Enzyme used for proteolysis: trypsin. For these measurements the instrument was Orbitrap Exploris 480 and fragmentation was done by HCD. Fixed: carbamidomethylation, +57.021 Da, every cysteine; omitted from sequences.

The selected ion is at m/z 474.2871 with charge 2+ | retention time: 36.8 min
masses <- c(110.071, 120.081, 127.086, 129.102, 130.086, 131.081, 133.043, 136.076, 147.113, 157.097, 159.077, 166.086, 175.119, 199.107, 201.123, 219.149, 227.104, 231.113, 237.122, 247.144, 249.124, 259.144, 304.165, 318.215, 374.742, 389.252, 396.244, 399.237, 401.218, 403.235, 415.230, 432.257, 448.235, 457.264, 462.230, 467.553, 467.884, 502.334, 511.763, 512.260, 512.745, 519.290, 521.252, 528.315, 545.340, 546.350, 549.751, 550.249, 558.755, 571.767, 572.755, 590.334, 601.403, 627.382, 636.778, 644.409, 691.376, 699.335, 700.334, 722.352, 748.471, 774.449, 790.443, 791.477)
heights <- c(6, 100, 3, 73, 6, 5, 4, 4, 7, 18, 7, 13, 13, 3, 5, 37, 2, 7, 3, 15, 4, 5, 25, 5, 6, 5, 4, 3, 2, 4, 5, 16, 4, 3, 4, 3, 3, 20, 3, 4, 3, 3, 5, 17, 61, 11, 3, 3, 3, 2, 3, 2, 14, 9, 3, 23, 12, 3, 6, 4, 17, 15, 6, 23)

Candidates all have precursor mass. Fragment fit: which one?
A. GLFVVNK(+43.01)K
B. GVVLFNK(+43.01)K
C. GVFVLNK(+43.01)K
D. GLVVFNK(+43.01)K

Option C.

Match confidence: 0.90
Identified fragments:
y1 147.113
y2 318.215
y3 432.257
y4 545.340
y5 644.409
y6 791.477
y6++ 396.244
b2 157.097
b3 304.165
b4 403.235
y1-NH3 130.086
y3-NH3 415.230
y4-NH3 528.315
y5-NH3 627.382
y6-NH3 774.449
a2 129.102
internal-VF-CO 219.149
internal-VF 247.144
internal-LNK(+43.01) 399.237
Imm-F 120.081